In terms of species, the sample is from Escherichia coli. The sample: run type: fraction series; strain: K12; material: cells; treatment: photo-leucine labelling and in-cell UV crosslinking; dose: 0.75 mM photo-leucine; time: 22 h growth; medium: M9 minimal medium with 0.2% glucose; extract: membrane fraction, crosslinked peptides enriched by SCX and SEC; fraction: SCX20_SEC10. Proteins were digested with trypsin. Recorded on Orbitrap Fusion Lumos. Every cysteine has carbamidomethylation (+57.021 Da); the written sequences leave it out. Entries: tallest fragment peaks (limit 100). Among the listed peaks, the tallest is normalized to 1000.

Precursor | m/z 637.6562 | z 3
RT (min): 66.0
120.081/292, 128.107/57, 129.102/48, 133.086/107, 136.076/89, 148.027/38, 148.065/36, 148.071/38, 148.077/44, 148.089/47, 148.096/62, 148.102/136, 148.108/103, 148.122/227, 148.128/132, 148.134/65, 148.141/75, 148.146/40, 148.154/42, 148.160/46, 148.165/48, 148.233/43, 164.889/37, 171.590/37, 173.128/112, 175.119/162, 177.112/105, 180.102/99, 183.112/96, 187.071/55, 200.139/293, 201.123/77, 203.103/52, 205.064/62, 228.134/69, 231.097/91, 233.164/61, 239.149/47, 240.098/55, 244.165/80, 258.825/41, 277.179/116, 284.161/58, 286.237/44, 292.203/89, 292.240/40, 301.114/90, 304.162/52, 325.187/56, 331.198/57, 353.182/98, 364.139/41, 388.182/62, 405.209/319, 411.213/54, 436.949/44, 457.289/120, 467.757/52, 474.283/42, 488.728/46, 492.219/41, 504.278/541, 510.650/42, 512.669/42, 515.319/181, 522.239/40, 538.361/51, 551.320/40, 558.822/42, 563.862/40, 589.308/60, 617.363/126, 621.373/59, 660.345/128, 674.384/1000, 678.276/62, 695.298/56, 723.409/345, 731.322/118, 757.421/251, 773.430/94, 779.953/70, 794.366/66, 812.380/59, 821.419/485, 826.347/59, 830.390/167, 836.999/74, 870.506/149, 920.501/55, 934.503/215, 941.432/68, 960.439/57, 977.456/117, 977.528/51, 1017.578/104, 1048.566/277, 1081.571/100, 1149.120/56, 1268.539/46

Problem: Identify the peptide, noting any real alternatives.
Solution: VTTENGEVFLM(+15.99)GLVTER [0.99]

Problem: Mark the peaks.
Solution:
* 674.384 = y6
* 504.278 = y4
* 821.419 = y7
* 405.209 = y3
* 120.081 = immonium F
* 757.421 = y7-CH4SO
* 934.503 = y8
* 830.390 = b8
* 175.119 = y1
* 870.506 = y8-CH4SO
* 617.363 = y5
* 731.322 = b7
* 977.456 = b9
* 173.128 = a2
* 1017.578 = y9-CH4SO
* 1081.571 = y9
* 183.112 = b2-H2O
* 231.097 = int. TE
* 301.114 = int. ENG
* 201.123 = b2
* 205.064 = int. M(+15.99)G
* 388.182 = y3-NH3
* 812.380 = b8-H2O
* 284.161 = b3-H2O
* 960.439 = b9-NH3
* 187.071 = int. GE
* 411.213 = y7++
* 203.103 = int. TT
* 304.162 = y2
* 467.757 = y8++